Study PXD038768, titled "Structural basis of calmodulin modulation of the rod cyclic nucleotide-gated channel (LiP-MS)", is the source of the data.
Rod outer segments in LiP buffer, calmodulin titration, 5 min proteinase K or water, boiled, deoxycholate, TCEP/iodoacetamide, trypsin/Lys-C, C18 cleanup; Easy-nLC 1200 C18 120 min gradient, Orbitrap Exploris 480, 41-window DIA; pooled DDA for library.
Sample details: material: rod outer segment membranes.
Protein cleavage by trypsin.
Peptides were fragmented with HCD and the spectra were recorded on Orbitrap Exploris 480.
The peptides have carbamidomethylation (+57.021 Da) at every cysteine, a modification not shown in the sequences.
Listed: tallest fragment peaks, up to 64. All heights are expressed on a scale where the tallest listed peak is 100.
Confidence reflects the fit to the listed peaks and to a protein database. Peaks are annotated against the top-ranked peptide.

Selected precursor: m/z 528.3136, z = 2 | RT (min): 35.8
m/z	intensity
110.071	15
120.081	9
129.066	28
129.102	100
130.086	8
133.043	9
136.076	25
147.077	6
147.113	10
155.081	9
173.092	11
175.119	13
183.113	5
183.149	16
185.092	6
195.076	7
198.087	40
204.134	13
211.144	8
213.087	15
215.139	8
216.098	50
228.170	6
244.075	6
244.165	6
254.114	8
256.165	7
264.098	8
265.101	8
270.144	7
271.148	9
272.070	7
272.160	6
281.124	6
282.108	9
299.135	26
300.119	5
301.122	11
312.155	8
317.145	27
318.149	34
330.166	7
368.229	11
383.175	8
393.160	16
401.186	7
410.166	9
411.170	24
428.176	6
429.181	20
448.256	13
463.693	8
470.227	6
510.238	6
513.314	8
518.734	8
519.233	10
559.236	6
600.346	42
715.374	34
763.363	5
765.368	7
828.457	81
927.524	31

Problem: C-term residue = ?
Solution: R, arginine.

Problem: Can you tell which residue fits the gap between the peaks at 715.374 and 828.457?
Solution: Difference 113.083, in line with leucine or isoleucine (L/I) (residue mass 113.084).

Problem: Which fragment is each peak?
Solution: 175.119 (y1) | 513.314 (y5) | 715.374 (y7) | 828.457 (y8) | 927.524 (y9) | 228.170 (b2) | 272.160 (b5(2+)) | 368.229 (y3-NH3) | 211.144 (b2-NH3) | 198.087 (int. SGA-H2O) | 216.098 (int. SGA)

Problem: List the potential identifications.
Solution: KVLDSGAPIR
Conf.: 99%

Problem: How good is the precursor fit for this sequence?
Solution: Calculated m/z: 528.3140; error: -0.8 ppm.

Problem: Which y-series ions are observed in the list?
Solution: y1, y5, y7, y8 and y9.